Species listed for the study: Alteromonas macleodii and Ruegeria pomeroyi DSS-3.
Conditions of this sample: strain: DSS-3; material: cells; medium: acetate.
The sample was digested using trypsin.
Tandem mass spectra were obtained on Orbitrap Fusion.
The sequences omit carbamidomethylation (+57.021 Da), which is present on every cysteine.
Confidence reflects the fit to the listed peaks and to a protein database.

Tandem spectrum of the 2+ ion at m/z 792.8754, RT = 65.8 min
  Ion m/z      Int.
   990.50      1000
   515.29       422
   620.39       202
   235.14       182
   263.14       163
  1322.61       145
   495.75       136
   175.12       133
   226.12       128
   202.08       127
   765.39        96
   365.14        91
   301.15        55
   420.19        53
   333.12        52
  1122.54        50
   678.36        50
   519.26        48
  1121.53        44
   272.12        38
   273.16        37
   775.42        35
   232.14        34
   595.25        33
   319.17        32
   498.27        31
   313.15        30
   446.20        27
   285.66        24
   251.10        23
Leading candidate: VYSNMPQSYPVSGR
Chance of being right: 0.99
Modifications: none
Elemental formula: C69H105N19O22S
Share of listed intensity explained: 85%
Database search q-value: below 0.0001
Neutral mass: 1583.736 Da
Stretches of unproven order: V1-Y2, S3-N4, P6-Q7, P10-V11
Explained peaks: {"175.12": "y(1)", "232.14": "y(2)", "319.17": "y(3)", "515.29": "y(5)", "678.36": "y(6)", "765.39": "y(7)", "990.50": "y(9)", "495.75": "y(9)^2+", "1121.53": "y(10)", "1322.61": "y(12)", "263.14": "b(2)", "595.25": "b(5)", "498.27": "y(5)-NH3", "446.20": "b(4)-H2O", "235.14": "a(2)", "202.08": "SN internal", "226.12": "PQ internal", "251.10": "YS internal", "313.15": "PQS internal", "333.12": "SNM internal", "365.14": "YSN internal"}